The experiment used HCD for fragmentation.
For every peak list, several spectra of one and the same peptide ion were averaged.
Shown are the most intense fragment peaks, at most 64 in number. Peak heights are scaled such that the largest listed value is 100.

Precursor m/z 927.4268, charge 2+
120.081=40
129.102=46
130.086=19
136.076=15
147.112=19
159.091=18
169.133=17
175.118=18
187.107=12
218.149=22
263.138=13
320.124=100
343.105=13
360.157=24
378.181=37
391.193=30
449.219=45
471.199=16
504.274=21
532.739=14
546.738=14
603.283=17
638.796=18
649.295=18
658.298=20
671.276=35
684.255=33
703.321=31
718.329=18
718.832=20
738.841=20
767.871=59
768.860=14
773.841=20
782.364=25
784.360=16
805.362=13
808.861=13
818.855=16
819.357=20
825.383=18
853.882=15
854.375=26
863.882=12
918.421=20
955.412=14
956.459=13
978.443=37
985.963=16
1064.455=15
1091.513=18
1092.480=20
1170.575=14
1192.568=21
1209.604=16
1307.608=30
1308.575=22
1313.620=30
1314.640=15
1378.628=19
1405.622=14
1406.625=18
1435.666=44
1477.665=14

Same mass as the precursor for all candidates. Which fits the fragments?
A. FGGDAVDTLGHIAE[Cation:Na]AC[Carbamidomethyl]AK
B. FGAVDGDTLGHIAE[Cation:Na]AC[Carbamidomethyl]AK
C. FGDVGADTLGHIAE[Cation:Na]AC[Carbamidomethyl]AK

C
Compare the matched b and y ions: 19 for A, 17 for B and 22 for C.

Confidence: high
Fragment matches:
| m/z | ion |
|---|---|
| 320.124 | b3 |
| 767.871 | y15++ |
| 129.102 | y1-H2O |
| 449.219 | y4 |
| 1435.666 | y14 |
| 120.081 | F immonium |
| 378.181 | y3 |
| 978.443 | y9 |
| 671.276 | y6 |
| 703.321 | b14++ |
| 1307.608 | y12 |
| 854.375 | b17++ |
| 218.149 | y2 |
| 1192.568 | y11 |
| 918.421 | prec-H2O++ |
| 819.357 | b16++ iso1 |
| 718.832 | y14++ iso1 |
| 738.841 | b15++ |
| 147.112 | y1 |
| 1378.628 | y13 |
| 130.086 | y1-NH3 |
| 1406.625 | b14 iso1 |
| 718.329 | y14++ |
| 825.383 | y16++ |
| 1091.513 | y10 |
| 818.855 | b16++ |
| 784.360 | y7 |
| 853.882 | y17++ |
| 1405.622 | b14 |